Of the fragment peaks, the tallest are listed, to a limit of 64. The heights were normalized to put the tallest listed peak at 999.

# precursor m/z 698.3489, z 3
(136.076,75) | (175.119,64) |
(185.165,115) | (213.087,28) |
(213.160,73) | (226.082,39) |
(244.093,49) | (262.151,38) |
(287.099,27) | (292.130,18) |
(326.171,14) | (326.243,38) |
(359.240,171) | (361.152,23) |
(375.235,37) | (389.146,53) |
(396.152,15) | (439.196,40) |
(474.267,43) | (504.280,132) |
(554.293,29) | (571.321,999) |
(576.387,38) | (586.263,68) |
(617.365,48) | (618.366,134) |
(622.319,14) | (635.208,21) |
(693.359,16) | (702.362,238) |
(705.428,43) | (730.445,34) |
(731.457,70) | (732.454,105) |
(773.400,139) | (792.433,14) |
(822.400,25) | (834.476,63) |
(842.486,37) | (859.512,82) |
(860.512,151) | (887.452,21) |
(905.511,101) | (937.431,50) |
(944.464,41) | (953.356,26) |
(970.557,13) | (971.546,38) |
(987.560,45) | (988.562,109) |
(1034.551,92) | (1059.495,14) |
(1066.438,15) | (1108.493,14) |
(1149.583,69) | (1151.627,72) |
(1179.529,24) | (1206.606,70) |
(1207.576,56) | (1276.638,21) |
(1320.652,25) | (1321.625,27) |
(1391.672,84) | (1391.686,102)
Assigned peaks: y5 at 571.32; y6 at 702.36; y3 at 359.24; y7 at 773.40; a2 at 185.17; b13 at 1391.69; b8 at 905.51; b9 at 1034.55; b2 at 213.16; b11 at 1206.61; b10 at 1149.58; y11-NH3++ at 586.26; y1 at 175.12; b7 at 834.48; y4 at 474.27; b6 at 705.43; y9 at 944.46; b3 at 326.24; b5 at 576.39; y5-NH3 at 554.29; internal PD at 213.09; internal DGN at 287.10; b12 at 1320.65; y8 at 887.45; internal HEE at 396.15; y10 at 1059.50; internal PDL at 326.17
Rank 1: LVILHEEAEDGNAMPDLAR
Reliability: 99%
Other contenders: none close
Elemental formula: C89H145N25O31S
Precursor error: -0.5 ppm
Cleavages seen: 15 of 18

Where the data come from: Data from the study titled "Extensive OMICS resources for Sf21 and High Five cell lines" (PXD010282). Species listed for the study: Spodoptera frugiperda and Trichoplusia ni. Experimental condition: strain: High Five; material: cells; extract: tryptic peptides, high pH reversed-phase prefractionated; method: MaxQuant Andromeda peak list, HCD FTMS. Protein cleavage by trypsin. Fragment peaks have been charge-reduced to 1+ wherever their charge could be determined.